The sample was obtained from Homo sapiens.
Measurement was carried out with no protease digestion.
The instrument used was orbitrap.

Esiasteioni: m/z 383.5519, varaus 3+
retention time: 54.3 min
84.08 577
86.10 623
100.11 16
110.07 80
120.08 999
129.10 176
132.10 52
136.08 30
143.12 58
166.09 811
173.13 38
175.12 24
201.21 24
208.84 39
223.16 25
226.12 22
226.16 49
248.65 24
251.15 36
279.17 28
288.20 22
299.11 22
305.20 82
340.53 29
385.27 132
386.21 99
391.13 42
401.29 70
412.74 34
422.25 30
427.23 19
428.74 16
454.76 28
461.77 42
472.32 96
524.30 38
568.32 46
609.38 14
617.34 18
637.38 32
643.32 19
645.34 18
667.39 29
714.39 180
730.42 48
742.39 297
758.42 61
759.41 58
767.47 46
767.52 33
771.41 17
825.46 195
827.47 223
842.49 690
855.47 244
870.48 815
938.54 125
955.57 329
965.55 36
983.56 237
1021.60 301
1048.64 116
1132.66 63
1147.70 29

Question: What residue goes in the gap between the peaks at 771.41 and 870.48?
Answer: Gap: 99.07 | Match: valine (V) | Residue mass: 99.07

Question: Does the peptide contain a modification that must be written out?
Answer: No modification to report.

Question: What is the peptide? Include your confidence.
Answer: KPSSTRGGVLF (high)

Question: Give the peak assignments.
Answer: 84.08 [imm. K-NH3]; 86.10 [imm. L/I]; 120.08 [imm. F]; 166.09 [y1]; 226.16 [b2]; 279.17 [y2]; 386.21 [b8^2+]; 427.23 [b9-NH3^2+]; 714.39 [b7]; 771.41 [b8]; 842.49 [a9]; 870.48 [b9]; 955.57 [a10]; 965.55 [b10-H2O]; 983.56 [b10]